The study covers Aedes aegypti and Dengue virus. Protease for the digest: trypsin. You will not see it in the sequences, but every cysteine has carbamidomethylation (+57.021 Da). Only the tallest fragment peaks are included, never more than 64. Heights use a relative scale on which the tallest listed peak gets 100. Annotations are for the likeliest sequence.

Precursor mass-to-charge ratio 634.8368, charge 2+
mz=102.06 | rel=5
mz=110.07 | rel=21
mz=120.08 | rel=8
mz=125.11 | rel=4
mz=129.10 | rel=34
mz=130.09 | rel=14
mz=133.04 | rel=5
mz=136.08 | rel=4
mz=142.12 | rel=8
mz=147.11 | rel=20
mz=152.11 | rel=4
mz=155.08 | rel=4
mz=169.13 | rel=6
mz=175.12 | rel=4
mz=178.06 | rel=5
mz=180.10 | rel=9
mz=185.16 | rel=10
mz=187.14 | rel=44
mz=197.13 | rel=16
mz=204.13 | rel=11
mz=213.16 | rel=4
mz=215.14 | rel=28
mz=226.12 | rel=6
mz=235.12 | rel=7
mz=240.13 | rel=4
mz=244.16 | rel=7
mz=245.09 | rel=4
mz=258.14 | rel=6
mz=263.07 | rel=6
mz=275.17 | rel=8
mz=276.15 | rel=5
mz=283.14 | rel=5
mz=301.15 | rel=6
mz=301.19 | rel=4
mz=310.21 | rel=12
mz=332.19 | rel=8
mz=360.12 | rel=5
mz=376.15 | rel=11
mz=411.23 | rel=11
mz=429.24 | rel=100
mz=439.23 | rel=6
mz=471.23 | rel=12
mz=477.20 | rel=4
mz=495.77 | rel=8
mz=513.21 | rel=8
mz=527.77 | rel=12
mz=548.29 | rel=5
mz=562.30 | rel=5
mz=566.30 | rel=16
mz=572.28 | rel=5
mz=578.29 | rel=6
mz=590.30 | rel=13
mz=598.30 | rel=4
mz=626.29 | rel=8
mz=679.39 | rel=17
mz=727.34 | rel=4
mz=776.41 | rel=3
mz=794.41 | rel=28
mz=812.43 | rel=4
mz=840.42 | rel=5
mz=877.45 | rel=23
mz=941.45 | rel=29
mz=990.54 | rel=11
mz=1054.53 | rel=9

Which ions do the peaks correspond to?
147.11 [y1], 204.13 [y2], 275.17 [y3], 332.19 [y4], 429.24 [y5], 566.30 [y6], 679.39 [y7], 794.41 [y8], 941.45 [y9], 471.23 [y9^2], 1054.53 [y10], 527.77 [y10^2], 578.29 [y11^2], 215.14 [b2], 840.42 [b7], 129.10 [y1-H2O], 130.09 [y1-NH3], 258.14 [y3-NH3], 877.45 [y9-CH4SO], 439.23 [y9-CH4SO^2], 990.54 [y10-CH4SO], 495.77 [y10-CH4SO^2], 197.13 [b2-H2O], 310.21 [b3-H2O], 572.28 [b5-H2O], 187.14 [a2], 812.43 [a7], 155.08 [internal-PG], 226.12 [internal-PGA], 235.12 [internal-HP], 263.07 [internal-M(ox)D], 283.14 [internal-PGAG], 376.15 [internal-IM(ox)D], 477.20 [internal-TIM(ox)D], 513.21 [internal-M(ox)DLH], 110.07 [imm H]

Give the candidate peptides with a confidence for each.
LTIM(ox)DLHPGAGK (99%)

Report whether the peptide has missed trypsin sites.
Missed cleavages: none.

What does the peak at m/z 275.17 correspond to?
You are looking at y3 at m/z 275.17, which corresponds to the last 3 residues (AGK), charge 1+.